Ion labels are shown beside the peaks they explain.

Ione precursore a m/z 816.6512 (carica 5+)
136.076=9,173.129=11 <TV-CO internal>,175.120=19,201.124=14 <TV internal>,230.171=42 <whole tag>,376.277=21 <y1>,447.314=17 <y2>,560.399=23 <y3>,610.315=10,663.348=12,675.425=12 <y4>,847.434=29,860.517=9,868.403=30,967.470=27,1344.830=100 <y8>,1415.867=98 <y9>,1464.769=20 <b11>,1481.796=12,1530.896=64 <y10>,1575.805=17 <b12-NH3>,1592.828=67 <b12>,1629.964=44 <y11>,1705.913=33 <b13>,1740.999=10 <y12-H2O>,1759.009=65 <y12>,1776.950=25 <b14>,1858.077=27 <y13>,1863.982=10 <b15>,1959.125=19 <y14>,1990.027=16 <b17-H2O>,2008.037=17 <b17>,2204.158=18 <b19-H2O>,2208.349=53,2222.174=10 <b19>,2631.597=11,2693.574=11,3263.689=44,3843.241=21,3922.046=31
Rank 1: NHEEEVK(tmt)GLQAQIASSGLTVEVDAPK(tmt)SQDLAK(tmt), confident
Modified residues: a TMT 6/10/11-plex tag on K7, a TMT 6/10/11-plex tag on K26 and a TMT 6/10/11-plex tag on K32; Calculated mass: 4078.2155 Da; Share of listed intensity explained: 71%; Bonds covered: 17 of 31; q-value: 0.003; Protein match: Keratin, type I cytoskeletal 18 (KRT18, P05783); Residues: 216-247; Order not shown by the fragments: N1-A11, S16-G17, P25-Q28

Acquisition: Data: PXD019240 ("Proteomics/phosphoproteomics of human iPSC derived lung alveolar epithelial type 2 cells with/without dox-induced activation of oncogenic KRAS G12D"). The sample under study is from Homo sapiens. Sample details: strain: iPSC line with NKX2-1 GFP and SFTPC tdTomato reporters; material: iPSC-derived alveolar epithelial type 2 cells; genotype: doxycycline-inducible KRAS G12D in AAVS1; extract: whole proteome; tmt mix: doxycycline vs vehicle. The peptides come from proteins digested with trypsin. Which instrument? Q Exactive HF-X. Fragment peaks have been charge-reduced to 1+ wherever their charge could be determined.